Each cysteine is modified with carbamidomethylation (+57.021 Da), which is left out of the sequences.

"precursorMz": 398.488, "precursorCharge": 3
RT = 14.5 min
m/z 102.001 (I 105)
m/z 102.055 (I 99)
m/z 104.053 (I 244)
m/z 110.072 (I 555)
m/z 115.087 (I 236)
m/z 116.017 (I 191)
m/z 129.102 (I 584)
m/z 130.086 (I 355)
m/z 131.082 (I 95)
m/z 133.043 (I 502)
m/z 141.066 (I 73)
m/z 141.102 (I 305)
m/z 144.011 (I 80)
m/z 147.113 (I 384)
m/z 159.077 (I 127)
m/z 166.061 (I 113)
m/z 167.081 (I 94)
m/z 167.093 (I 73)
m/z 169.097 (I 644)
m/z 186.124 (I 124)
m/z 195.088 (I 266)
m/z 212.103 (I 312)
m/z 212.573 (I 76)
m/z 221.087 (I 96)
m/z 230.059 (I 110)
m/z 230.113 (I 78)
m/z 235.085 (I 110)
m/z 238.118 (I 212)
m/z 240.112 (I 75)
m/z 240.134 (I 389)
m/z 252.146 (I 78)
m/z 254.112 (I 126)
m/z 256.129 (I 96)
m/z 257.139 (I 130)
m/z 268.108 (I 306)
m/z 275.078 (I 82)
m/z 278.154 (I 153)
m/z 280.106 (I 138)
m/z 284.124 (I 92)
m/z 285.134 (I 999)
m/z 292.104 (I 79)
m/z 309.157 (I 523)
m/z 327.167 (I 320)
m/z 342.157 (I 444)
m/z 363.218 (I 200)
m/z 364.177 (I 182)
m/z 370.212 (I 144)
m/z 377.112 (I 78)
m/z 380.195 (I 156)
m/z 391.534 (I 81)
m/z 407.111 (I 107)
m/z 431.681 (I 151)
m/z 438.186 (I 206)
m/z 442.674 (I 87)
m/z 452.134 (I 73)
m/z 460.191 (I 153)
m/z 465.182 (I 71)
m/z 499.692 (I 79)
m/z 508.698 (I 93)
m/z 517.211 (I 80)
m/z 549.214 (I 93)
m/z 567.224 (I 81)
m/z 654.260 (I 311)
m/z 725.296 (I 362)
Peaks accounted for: 147.113: y1 +K | 278.154: y2 +M | 438.186: y3 +C | 567.224: y4 +E | 654.260: y5 +S | 725.296: y6 +A | 431.681: y7^2 +H | 460.191: y8^2 +G | 517.211: y9^2 +N | 275.078: b2 +CN | 235.085: b4^2 +GH | 129.102: y1-18 | 130.086: y1-17 | 549.214: y4-18 | 508.698: y9-17^2 | 452.134: b4-17 | 133.043: a1 | 377.112: int. SEC | 102.055: immonium E | 104.053: immonium M | 110.072: immonium H
Ranking:
* CNGHASECMK	high, 99%
Modified residues: only the fixed ones | Chemical formula: C44H72N16O17S3 | Theoretical neutral mass: 1192.4423 Da | Intensity explained: 36% | Protein match: Laminin subunit gamma-1 (LAMC1, P11047) | Residues: 288-297 | Protein's organism: Homo sapiens | Residues the ladder does not order: none

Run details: The sample material stems from Homo sapiens. Experimental condition: material: colorectal tissue, microdissected cells (FFPE); clinical group: adenoma. enzyme=trypsin. MS/MS fragmentation: HCD.